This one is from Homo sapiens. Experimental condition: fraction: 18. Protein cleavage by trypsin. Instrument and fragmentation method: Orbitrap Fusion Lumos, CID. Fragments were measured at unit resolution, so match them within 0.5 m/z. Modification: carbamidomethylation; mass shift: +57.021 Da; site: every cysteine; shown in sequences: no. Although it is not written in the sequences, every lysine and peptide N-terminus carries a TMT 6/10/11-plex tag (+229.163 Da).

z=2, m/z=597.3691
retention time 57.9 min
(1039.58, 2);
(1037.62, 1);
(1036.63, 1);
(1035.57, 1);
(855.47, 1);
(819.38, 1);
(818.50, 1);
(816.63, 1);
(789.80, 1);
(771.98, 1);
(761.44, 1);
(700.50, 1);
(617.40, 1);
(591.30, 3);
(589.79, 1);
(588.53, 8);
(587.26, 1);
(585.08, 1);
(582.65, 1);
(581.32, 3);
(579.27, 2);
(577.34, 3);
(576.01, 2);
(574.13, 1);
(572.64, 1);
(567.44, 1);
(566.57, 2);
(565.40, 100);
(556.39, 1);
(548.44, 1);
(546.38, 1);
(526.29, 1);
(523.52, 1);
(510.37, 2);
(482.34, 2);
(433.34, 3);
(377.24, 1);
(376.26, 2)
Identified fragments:
ion	m/z
y1	376.26
y2	433.34
b3	577.34
prec-H2O++	588.53
Putative IDs:
* SLM[Oxidation]AIGK (fairly high, 90%)
PTMs: oxidation on M3 | Molecular formula: C47[13C]8H98N10[15N]2O14S | Matched intensity: 10% | Bond coverage: 3 of 6 | Protein: Phosphatidylinositol 4-kinase beta (PI4KB, Q9UBF8) | Residues: 331-337 | Residues whose order the peaks leave open: S1-M3, A4-I5